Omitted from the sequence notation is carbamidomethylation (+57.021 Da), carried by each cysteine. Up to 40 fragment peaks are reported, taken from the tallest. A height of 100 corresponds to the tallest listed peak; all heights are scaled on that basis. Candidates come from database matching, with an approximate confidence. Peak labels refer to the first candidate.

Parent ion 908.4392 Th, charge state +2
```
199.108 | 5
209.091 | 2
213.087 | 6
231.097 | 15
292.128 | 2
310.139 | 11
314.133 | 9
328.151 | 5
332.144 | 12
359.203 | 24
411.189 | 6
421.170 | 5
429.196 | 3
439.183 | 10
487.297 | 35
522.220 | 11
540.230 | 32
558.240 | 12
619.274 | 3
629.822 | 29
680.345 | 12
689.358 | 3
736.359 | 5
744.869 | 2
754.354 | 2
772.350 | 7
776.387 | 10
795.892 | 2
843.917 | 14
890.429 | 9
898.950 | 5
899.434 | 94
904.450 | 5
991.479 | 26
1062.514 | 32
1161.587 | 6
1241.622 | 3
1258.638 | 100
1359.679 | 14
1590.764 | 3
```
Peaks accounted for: y3 +PSR = 359.203 | y4 +K = 487.297 | y6 +SD = 689.358 | y7 +S = 776.387 | y8 +Q = 904.450 | y9 +S = 991.479 | y10 +A = 1062.514 | y11 +V = 1161.587 | y12 +P = 1258.638 | y12^2 = 629.822 | y13 +T = 1359.679 | y13^2 = 680.345 | y14^2 +E = 744.869 | y16^2 +PT = 843.917 | b3 +Q[Deamidated]PT = 328.151 | b5 +ET = 558.240 | b7 +PV = 754.354 | y12-17 = 1241.622 | b2-18 = 209.091 | b3-18 = 310.139 | b4-18 = 439.183 | b5-18 = 540.230 | a2 = 199.108 | precursor-18^2 = 899.434 | int. TE-18 = 213.087 | int. TE = 231.097 | int. TET-18 = 314.133 | int. TET = 332.144 | int. PTET = 429.196
Call: Q[Deamidated]PTETPVASQSSDKPSR
Estimated probability: 99%
Could also be: nothing close
Molecular formula: C74H122N22O31; Precursor mass error: -0.4 ppm; Matched intensity: 90%; Backbone bonds with an ion: 12 of 16; Protein: Cell division cycle-associated protein 3 (CDCA3, Q99618); Observed mass: 1814.864 Da; Stretches of unproven order: P2-T3, S12-D13, P15-R17

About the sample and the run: The sample derives from Homo sapiens. Proteolysis: trypsin. Fragmentation type: HCD.